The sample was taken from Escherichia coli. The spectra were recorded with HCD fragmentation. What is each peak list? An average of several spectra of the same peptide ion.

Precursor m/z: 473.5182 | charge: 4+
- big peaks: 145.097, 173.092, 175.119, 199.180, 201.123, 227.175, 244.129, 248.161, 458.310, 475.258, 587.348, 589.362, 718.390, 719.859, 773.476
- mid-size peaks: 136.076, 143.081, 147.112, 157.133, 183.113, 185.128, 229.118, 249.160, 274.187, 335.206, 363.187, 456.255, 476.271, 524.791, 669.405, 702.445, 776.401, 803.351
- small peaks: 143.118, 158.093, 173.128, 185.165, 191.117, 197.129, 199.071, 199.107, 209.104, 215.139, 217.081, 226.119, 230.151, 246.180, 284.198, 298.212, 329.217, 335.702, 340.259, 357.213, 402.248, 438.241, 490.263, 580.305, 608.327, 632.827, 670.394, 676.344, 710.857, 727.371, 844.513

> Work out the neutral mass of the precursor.
Neutral mass: 1890.044 Da; formula: (m/z − 1.00728) × 4.

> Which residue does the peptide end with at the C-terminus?
Arginine, written R.

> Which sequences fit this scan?
LLLISSSEVGQRAPQHR (firm)

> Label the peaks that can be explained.
- y1, 175.12
- y5, 608.33
- y8 2+, 475.26
- y9 2+, 524.79
- y11 2+, 632.83
- y12 2+, 676.34
- y13 2+, 719.86
- y14 2+, 776.40
- b2, 227.18
- b3, 340.26
- y1-NH3, 158.09
- y10-H2O 2+, 580.31
- y13-H2O 2+, 710.86
- a2, 199.18

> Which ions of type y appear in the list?
y1, y5, y8, y9, y11, y12, y13 and y14.

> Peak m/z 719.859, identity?
The signal at m/z 719.859 corresponds to y13 2+, namely the last 13 residues (SSSEVGQRAPQHR), charge 2+.

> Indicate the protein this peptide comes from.
Quinone oxidoreductase 2 (qorB, P39315), residues 69 to 85.

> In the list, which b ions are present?
b2 and b3.